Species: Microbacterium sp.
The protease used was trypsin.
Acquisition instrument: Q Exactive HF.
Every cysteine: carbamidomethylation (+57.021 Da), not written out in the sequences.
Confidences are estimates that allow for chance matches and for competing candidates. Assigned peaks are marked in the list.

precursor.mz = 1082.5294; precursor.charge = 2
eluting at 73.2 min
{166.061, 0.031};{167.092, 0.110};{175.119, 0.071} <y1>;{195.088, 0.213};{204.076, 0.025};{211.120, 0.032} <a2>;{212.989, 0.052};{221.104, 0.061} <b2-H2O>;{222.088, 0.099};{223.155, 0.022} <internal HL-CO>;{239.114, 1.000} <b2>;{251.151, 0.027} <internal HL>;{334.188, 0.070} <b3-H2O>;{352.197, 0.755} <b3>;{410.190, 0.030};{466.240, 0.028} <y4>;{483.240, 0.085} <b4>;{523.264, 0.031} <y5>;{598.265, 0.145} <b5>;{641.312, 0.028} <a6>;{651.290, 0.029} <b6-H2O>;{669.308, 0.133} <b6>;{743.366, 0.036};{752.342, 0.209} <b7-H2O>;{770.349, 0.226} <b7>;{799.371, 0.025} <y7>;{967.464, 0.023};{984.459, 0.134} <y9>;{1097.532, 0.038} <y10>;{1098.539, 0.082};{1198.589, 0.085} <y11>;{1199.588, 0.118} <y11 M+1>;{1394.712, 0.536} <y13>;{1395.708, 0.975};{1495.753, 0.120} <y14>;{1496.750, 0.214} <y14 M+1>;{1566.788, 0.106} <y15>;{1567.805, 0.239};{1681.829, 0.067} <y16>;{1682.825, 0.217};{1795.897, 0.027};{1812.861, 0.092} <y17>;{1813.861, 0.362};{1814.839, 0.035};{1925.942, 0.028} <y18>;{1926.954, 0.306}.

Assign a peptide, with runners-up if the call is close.
* THLMDATPVTLGQEFGGYAR, probability 99%

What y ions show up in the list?
y1, y4, y5, y7, y9, y10, y11, y13, y14, y15, y16, y17 and y18.

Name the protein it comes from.
Fumarate hydratase class II (fumC, A0A4Y3QQ21, Microbacterium testaceum), residues 183 to 202; it is shared, with other genes numbering 3.

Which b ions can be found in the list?
b2, b3, b4, b5, b6 and b7.